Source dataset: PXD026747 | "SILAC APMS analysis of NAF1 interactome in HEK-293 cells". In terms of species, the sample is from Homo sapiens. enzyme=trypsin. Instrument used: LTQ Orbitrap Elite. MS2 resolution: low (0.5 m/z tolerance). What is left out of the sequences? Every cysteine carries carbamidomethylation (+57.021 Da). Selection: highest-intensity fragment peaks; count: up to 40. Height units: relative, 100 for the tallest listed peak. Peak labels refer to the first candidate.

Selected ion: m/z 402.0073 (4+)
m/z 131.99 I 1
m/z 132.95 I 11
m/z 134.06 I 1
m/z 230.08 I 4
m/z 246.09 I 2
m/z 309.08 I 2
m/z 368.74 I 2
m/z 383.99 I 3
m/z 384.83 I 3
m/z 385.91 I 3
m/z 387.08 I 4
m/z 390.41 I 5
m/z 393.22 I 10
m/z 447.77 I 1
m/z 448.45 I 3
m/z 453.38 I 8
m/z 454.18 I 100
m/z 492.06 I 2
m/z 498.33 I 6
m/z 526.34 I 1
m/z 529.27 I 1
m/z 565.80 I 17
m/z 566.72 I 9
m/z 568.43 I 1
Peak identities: y2 +QR(+6.02) 309.08; y6(2+) 387.08; y7(2+) +K(+4.03) 453.38; y9(2+) +PQ 565.80; y11(3+) +PK(+4.03) 454.18; b2 +IK(+4.03) 246.09
Match: IK(+4.03)PK(+4.03)PQK(+4.03)PTHEQR(+6.02)
Assignment confidence: confident
Mods: a SILAC label on K2, a SILAC label on K4, a SILAC label on K7 and a heavy SILAC label on R13; Precursor error: -0.4 ppm; Share of listed intensity explained: 66%; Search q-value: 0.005; Protein's organism: Homo sapiens; Observed mass: 1604.000 Da; Residues whose order the peaks leave open: I1-K2, P3-K4, P5-Q6, P8-E11, Q12-R13